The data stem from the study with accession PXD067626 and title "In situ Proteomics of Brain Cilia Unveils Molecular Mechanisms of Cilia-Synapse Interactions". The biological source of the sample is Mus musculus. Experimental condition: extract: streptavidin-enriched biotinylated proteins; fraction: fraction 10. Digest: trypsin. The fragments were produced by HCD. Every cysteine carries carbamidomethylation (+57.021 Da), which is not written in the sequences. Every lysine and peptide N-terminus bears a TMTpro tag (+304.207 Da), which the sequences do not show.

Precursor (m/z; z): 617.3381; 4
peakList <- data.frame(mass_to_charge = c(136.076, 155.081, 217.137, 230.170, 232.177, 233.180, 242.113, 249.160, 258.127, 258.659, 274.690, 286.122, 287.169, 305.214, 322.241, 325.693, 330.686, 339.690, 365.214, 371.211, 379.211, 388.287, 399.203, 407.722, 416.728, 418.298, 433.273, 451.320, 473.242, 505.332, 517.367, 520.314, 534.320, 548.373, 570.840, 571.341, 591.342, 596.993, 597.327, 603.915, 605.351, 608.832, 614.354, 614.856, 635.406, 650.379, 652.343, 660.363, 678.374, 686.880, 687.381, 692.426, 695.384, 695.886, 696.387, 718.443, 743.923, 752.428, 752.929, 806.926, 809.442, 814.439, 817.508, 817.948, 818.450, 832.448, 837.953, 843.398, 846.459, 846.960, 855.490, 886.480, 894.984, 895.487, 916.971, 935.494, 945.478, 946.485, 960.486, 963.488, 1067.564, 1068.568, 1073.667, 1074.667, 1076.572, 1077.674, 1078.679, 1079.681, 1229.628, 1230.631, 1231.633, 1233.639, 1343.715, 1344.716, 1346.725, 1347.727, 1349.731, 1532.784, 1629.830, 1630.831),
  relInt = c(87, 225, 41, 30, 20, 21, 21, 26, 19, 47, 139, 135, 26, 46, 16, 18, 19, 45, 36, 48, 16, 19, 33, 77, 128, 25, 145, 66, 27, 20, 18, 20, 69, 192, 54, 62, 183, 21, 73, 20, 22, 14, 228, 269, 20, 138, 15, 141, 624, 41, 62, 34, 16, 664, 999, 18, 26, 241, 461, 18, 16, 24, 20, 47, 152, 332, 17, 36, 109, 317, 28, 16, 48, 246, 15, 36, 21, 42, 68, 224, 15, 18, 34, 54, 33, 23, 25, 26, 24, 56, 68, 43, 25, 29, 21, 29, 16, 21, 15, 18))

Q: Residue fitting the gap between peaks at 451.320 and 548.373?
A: The gap comes to 97.053. The residue that fits is proline (P), residue mass 97.053.

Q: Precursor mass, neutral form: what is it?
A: Taking the proton mass 1.00728 off the m/z and then multiplying by 4 gives 2465.323 Da.

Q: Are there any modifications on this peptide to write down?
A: Yes, namely dimethylation on R12.

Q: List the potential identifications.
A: QTGSPGMIYSTR(+28.03)YGSPK, good, 90%

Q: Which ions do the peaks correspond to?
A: 136.076 is Imm-Y; 155.081 is int PG; 242.113 is int GSP; 274.690 is y(2)++; 286.122 is int PGM; 305.214 is intact tag; 399.203 is int PGMI; 433.273 is b(1); 451.320 is y(1); 520.314 is y(6)++; 534.320 is b(2); 548.373 is y(2); 570.840 is y(7)++; 571.341 is y(7)++ isotope; 591.342 is b(3); 596.993 is y(13)+++; 605.351 is y(8)-H2O++; 614.354 is y(8)++; 614.856 is y(8)++ isotope; 635.406 is y(3); 650.379 is a(4); 660.363 is b(4)-H2O; 678.374 is b(4); 686.880 is y(9)-H2O++; 687.381 is y(9)-H2O++ isotope; 692.426 is y(4); 695.886 is y(9)++; 696.387 is y(9)++ isotope; 752.428 is y(10)++; 809.442 is y(11)-NH3++; 814.439 is b(6)-H2O; 817.948 is y(11)++; 832.448 is b(6); 837.953 is y(12)-NH3++; 846.459 is y(12)++; 855.490 is y(5); 886.480 is y(13)-NH3++; 894.984 is y(13)++; 935.494 is a(7); 945.478 is b(7)-H2O; 963.488 is b(7); 1076.572 is b(8)

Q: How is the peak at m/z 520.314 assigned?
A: m/z 520.314 is assigned as y(6)++, that is, the last 6 residues (RYGSPK), charge 2+.

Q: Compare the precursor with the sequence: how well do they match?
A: Error in ppm: 0.0 (calculated m/z 617.3381).